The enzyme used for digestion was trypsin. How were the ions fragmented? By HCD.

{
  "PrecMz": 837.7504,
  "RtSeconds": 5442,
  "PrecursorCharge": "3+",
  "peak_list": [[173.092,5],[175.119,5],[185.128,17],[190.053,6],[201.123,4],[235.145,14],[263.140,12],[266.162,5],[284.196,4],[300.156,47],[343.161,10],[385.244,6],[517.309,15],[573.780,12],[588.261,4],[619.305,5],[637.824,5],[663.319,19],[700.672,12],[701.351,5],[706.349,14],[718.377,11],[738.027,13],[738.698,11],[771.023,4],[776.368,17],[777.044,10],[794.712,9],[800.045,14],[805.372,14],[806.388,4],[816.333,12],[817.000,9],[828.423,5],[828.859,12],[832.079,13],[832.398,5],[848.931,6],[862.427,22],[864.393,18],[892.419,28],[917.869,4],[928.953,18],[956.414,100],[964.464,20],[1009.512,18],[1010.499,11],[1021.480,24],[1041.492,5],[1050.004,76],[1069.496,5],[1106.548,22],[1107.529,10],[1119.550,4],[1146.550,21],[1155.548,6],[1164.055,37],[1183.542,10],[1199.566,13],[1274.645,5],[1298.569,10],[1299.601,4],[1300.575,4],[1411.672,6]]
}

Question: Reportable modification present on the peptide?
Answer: Yes, the peptide carries carbamidomethylation on C8.

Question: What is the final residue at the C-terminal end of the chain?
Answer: R, that is, arginine.

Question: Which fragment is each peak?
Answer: {"y1": 175.119, "y4": 517.309, "y7": 862.427, "y9": 1146.550, "y9^2": 573.780, "y10": 1274.645, "y10^2": 637.824, "y11^2": 706.349, "y13^2": 848.931, "y14^2": 928.953, "y15^2": 964.464, "y16^2": 1021.480, "y17^2": 1050.004, "y18^2": 1106.548, "y18^3": 738.027, "y19^2": 1164.055, "y19^3": 776.368, "y20^2": 1199.566, "y20^3": 800.045, "b2": 185.128, "b3": 300.156, "y17-17^2": 1041.492, "y19-17^2": 1155.548, "precursor-17^3": 832.079, "internal-HK": 266.162}

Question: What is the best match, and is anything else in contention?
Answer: IADLGNAC[+57.0215]WVHKHFTEDIQTR
Estimated probability: 99%
Likely co-fragmented peptide: VYLDNLPSASM[+15.9949]YER, charge 2, m/z 837.40; its peaks: b2 263.140, b6 718.377, y8 956.414, y9 1069.496, y10 1183.542, y11 1298.569